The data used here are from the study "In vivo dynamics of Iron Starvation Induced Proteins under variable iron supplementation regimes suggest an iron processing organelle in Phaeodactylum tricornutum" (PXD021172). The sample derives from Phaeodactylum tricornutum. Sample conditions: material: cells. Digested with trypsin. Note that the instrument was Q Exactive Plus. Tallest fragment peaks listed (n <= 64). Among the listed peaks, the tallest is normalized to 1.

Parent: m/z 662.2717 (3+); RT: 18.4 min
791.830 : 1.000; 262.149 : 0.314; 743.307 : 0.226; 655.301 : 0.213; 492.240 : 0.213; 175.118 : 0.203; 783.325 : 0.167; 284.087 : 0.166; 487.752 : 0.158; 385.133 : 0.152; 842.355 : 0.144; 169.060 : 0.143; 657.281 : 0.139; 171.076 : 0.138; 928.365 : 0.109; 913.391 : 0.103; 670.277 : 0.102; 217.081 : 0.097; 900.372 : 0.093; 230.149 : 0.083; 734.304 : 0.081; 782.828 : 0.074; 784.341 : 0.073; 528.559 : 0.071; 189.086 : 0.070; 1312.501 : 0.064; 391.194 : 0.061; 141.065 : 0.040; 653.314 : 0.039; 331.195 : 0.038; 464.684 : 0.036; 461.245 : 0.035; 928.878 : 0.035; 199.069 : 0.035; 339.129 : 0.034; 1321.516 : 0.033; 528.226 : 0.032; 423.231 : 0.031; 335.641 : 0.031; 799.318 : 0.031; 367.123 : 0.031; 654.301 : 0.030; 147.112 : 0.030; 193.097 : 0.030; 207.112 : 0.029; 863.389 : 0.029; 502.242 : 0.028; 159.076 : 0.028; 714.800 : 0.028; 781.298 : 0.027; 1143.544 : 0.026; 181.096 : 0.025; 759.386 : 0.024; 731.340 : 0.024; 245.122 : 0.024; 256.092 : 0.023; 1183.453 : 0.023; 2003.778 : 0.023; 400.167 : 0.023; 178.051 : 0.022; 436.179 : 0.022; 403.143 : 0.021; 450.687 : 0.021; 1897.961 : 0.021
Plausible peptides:
1) EGDTPGDREDEEYTESR (almost certain, 99%)
Mods: none
Elemental formula: C78H117N23O38
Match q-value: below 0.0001
Species: Phaeodactylum tricornutum
Neutral mass: 1983.793 Da
Annotated peaks: a2 159.076 | b2-H2O 169.060 | y1 175.118 | int DT-CO 189.086 | int DT-H2O 199.069 | int DT 217.081 | y2-NH3 245.122 | y2 262.149 | b3-H2O 284.087 | b4-H2O 385.133 | y3 391.194 | b4 403.143 | y4 492.240 | y5 655.301 | y10++ 657.281 | int PGDRED 670.277 | y11++ 714.800 | y12-H2O++ 734.304 | y12++ 743.307 | y13-H2O++ 782.828 | y13-NH3++ 783.325 | y6 784.341 | y13++ 791.830 | y14++ 842.355 | y7 913.391 | y16++ 928.365 | b11-H2O 1183.453 | b12-H2O 1312.501